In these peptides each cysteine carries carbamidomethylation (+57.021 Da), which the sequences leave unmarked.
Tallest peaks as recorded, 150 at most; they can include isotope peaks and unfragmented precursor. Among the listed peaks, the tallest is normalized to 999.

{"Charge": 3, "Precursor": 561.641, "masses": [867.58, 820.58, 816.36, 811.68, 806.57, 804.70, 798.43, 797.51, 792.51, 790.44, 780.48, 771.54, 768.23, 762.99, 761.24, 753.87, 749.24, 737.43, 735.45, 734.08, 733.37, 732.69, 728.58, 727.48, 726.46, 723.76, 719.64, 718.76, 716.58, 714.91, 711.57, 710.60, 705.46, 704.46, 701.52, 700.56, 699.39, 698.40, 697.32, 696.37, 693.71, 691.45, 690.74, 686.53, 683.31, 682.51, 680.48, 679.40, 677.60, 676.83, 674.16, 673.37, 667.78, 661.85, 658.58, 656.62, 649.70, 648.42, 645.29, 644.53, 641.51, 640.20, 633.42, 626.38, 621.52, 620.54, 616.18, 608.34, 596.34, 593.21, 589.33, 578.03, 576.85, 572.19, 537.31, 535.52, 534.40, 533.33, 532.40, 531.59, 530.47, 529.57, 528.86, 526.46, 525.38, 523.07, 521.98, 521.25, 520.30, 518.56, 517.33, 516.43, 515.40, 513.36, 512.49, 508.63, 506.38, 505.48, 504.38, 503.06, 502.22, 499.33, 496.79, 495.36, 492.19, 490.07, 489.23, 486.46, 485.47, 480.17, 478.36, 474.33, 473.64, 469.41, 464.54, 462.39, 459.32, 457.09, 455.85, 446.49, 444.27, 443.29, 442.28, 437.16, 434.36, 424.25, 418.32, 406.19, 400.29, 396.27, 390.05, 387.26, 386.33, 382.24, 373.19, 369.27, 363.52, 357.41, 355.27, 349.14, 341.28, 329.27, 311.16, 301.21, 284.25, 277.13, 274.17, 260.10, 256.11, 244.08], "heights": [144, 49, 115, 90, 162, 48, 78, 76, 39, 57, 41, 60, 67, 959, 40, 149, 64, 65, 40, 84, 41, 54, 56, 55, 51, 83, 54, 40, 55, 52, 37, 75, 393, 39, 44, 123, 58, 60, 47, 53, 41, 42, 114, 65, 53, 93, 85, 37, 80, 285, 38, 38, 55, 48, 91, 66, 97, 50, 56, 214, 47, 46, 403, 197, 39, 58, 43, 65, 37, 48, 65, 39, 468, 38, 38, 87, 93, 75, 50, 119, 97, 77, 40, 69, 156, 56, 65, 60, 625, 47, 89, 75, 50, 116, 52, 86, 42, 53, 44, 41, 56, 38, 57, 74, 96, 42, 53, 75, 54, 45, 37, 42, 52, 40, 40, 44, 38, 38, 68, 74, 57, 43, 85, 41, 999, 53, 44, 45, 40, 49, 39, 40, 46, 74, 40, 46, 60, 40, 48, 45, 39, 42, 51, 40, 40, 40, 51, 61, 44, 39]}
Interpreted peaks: 867.58 y8 | 434.36 y8++ | 492.19 y9++ | 520.30 y10++ | 576.85 y11++ | 633.42 y12++ | 705.46 y14++ | 762.99 y15++ | 806.57 y16++ | 274.17 b3 | 644.53 b7 | 816.36 b9 | 513.36 b6-H2O | 626.38 b7-H2O
Peptide call: ASDGSLLGDPGRIPLSK (prob. 99%)
Mods: none
Explained intensity: 38%
Backbone bonds with an ion: 8 of 16
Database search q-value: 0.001
Protein: Calsenilin (Kcnip3, Q9JM47)
Protein's organism: Rattus norvegicus
Precursor neutral mass: 1681.901 Da
Order not shown by the fragments: G4-S5, P10-K17

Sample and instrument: Species in the dataset: Mus musculus and Rattus norvegicus. Experimental condition: material: brain membrane fraction; treatment: affinity purification with anti-NRX1A; method: Orbitrap Elite, CID top10. Proteolysis was carried out with trypsin. Fragment tolerance: 0.5 m/z.